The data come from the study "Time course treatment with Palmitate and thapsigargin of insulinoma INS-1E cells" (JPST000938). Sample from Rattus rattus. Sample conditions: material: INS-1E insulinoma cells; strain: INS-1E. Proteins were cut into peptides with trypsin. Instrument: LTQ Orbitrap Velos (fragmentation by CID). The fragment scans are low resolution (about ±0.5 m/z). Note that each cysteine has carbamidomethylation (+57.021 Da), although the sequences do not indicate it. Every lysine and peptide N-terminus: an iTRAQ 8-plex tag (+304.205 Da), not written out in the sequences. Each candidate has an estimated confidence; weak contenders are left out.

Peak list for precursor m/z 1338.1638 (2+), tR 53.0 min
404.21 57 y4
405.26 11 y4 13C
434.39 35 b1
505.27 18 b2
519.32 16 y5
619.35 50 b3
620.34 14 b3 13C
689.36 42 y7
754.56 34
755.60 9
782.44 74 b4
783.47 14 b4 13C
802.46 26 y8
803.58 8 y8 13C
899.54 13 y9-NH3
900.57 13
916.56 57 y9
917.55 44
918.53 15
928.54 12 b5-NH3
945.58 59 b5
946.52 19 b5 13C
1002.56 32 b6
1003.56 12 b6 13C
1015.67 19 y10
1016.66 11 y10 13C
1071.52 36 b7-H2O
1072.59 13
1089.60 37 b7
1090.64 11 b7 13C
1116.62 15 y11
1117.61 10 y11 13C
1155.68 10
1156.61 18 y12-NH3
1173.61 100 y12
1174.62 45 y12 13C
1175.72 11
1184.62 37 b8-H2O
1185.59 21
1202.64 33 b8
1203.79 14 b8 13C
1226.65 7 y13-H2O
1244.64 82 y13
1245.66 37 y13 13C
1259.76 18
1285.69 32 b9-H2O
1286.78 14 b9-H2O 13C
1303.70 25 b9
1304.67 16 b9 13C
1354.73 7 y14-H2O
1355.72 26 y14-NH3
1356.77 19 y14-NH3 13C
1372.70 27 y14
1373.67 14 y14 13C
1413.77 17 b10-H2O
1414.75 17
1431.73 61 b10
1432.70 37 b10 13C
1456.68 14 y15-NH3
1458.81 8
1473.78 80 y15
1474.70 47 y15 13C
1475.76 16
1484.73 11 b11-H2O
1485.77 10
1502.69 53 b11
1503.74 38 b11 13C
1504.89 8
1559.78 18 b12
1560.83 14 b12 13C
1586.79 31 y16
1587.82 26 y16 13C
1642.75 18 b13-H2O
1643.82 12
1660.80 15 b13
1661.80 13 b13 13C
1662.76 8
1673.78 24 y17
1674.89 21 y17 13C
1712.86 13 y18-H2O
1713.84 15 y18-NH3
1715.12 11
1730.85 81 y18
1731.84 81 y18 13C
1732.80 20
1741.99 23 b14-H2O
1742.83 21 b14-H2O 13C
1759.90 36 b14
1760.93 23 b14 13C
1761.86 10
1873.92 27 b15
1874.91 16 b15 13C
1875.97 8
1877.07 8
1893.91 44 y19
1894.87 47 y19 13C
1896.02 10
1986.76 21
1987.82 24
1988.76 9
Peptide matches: {"EANYYGSLTQAGTVNLGLDGDGR": "confident"}
Modified residues: only the fixed ones; Calculated monoisotopic mass: 2674.3141 Da; Mass error: -0.4 ppm; Backbone bonds with an ion: 18 of 22; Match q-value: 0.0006; Residues whose order the peaks leave open: G17-L18, G20-R23